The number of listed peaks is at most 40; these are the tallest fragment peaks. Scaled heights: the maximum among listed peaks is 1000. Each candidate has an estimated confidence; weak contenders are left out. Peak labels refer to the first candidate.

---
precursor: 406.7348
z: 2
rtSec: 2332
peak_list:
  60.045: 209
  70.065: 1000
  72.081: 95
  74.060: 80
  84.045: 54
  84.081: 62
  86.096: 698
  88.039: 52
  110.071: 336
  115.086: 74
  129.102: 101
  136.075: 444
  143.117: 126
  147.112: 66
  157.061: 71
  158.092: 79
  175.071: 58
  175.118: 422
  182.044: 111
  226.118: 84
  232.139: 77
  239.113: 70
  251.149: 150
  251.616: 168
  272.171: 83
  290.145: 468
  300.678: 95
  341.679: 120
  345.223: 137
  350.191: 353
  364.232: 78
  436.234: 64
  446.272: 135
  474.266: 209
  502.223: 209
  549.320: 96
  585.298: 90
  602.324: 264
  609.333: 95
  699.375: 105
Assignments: imm P (70.065) | imm E-18 (84.045) | imm L/I (86.096) | y1-17 (158.092) | y1 (175.118) | PQ internal (226.118) | y2 (232.139) | y6-17(2+) (341.679) | y3 (345.223) | y6(2+) (350.191) | y4 (474.266) | y5-17 (585.298) | y5 (602.324) | y6 (699.375)
Possible peptides:
#1 LPQELGR, 99%
Elemental formula: C35H61N11O11; Calculated monoisotopic mass: 811.4552 Da; Mass error: -0.2 ppm; Explained intensity: 51%; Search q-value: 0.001; Species: Mytilus edulis; Observed mass: 811.455 Da; Order taken from the database: none

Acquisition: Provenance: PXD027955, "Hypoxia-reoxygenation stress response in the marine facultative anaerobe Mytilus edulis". Origin (species): Mytilus edulis. Sample details: material: digestive gland mitochondria; extract: phosphoprotein enrichment; treatment: normoxic control. Digestion enzyme: trypsin. Mass spectrometer used: Q Exactive.